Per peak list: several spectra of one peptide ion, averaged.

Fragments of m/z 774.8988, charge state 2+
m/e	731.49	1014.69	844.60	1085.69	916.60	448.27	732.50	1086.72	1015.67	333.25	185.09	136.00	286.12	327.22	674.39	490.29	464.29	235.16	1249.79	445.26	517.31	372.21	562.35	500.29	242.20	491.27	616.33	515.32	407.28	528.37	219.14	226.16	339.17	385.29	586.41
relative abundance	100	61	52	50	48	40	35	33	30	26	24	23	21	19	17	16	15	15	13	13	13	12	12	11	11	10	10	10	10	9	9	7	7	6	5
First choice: GDQYAVALGLLDEGK
Confidence: firm, 99%
PTMs: none
Theoretical neutral mass: 1547.7831 Da
Explained intensity: 64%
Order not fixed by the main ion series: G1-Y4, V6-A7, E13-K15
Explained peaks: 731.49 [y(7)], 1014.69 [y(10)], 844.60 [y(8)], 1085.69 [y(11)], 448.27 [y(4)], 732.50 [y(7) iso1], 1086.72 [y(11) iso1], 1015.67 [y(10) iso1], 333.25 [y(3)], 136.00 [Imm-Y], 674.39 [y(6)], 464.29 [b(4)], 517.31 [b(5)-H2O], 616.33 [b(6)-H2O]

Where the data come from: Biological source: Zea mays. Fragmentation mode: HCD. Fragment tolerance: 0.5 m/z.